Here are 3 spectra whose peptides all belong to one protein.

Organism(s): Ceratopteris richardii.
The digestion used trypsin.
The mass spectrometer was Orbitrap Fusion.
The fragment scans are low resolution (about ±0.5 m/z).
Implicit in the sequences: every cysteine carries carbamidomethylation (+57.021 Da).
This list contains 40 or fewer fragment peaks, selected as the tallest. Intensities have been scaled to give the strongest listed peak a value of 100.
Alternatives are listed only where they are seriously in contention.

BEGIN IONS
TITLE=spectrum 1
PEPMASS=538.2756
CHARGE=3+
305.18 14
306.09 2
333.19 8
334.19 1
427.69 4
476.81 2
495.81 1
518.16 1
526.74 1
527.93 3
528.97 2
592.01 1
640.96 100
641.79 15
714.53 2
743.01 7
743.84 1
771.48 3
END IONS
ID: AGGFPEPEIVHFNAK (99%)
Peak identities: {"y_9++": 527.93, "y_11++": 640.96, "y_11+++": 427.69, "y_13++": 743.01, "y_14++": 771.48, "b_4+": 333.19, "a_4+": 305.18}

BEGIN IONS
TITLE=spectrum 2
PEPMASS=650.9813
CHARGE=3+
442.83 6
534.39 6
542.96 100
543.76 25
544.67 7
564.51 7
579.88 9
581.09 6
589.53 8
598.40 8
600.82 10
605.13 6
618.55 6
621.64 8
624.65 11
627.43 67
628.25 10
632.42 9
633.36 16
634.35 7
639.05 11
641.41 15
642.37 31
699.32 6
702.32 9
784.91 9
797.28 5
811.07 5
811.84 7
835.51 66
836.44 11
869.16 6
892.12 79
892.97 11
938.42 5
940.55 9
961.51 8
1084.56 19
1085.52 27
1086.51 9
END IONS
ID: APITQQLADESDEDYKK (99%)
Peak identities: {"y_6+": 797.28, "y_7++": 442.83, "y_13++": 784.91, "y_14++": 835.51, "y_15++": 892.12, "y_16++": 940.55, "y_16+++": 627.43, "b_9+": 938.42, "b_10++": 534.39}

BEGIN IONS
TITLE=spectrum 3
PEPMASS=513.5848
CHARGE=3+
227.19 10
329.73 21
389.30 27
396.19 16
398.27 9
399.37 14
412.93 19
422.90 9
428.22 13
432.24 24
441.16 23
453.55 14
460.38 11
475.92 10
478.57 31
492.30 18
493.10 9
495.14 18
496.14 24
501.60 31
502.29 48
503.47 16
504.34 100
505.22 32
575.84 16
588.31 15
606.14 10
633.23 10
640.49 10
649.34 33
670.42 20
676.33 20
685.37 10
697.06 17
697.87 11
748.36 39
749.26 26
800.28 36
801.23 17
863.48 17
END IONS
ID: KPDYTADDMILEK (99%)
Peak identities: {"y_3+": 389.30, "y_4+": 502.29, "y_6+": 748.36, "y_7+": 863.48, "y_7++": 432.24, "b_4+": 504.34, "b_6+": 676.33, "b_7++": 396.19, "b_10++": 575.84, "b_5-NH3+": 588.31, "b_6-H2O++": 329.73, "b_12++ or y_12-H2O++": 697.06, "y_4+ M+1": 503.47, "b_4+ M+1": 505.22}

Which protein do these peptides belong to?
NAD-dependent epimerase/dehydratase domain-containing protein (KP509_11G048000, A0A8T2TU57).

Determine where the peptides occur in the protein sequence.
APITQQLADESDEDYKK (108-124), AGGFPEPEIVHFNAK (311-325), KPDYTADDMILEK (381-393).

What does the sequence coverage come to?
That is 45 of 402 residues, so 11%.